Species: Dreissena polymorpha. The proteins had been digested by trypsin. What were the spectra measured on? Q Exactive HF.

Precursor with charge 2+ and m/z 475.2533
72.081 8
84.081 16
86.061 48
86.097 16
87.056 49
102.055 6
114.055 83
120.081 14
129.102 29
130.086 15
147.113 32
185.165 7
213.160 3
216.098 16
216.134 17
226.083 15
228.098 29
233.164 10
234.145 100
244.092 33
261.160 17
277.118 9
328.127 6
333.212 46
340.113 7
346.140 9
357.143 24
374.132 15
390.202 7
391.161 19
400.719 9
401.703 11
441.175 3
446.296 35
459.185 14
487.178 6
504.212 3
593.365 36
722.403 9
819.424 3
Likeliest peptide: [Acetyl]-ANEFLVSK (99%)
Mass error: +0.4 ppm
Bonds covered: 7 of 7
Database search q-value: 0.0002
From protein: EF-hand domain-containing protein (DPMN_065613, A0A9D3YSH6)
Organism: Dreissena polymorpha
Precursor neutral mass: 948.492 Da
Order not fixed by the main ion series: none
What each peak is: imm(V) = 72.081 | imm(K-NH3) = 84.081 | a1 = 86.061 | imm(L/I) = 86.097 | imm(N) = 87.056 | imm(E) = 102.055 | b1 = 114.055 | imm(F) = 120.081 | y1-H2O = 129.102 | y1-NH3 = 130.086 | y1 = 147.113 | int(LV-CO) = 185.165 | int(LV) = 213.160 | int(NE-CO) = 216.098 | y2-H2O = 216.134 | int(NE-H2O) = 226.083 | b2 = 228.098 | int(FL-CO) = 233.164 | y2 = 234.145 | int(NE) = 244.092 | int(FL) = 261.160 | int(EF) = 277.118 | y3 = 333.212 | b3-NH3 = 340.113 | b3 = 357.143 | int(EFL) = 390.202 | int(NEF) = 391.161 | y4 = 446.296 | b4-NH3 = 487.178 | b4 = 504.212 | y5 = 593.365 | y6 = 722.403 | y7-NH3 = 819.424